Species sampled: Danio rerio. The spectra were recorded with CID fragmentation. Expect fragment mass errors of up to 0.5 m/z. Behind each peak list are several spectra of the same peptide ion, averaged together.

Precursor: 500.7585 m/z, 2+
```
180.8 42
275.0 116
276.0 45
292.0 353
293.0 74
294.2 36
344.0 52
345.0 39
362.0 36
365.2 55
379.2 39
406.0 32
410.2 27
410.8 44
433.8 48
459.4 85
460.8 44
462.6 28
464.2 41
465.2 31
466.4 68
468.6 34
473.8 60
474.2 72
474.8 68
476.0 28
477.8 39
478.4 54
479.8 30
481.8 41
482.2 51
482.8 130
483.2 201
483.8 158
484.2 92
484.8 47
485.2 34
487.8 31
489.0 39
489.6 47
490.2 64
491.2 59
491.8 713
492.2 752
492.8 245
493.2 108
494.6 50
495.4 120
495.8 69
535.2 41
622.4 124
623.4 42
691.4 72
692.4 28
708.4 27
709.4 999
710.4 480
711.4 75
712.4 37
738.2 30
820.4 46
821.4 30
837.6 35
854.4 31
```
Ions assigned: 365.2 y3 +AFK | 622.4 y6 +SAV | 709.4 y7 +S | 292.0 b2 +YQ | 379.2 b3 +S | 854.4 b8 | 691.4 y7-H2O | 820.4 y8-NH3 | 275.0 b2-NH3 | 492.2 precursor-H2O++ | 623.4 y6 M+1 | 710.4 y7 M+1 | 821.4 y8-NH3 M+1
Assignment: YQSSAVAFK (99%)
Modifications: none; Formula: C46H69N11O14; Theoretical neutral mass: 999.5025 Da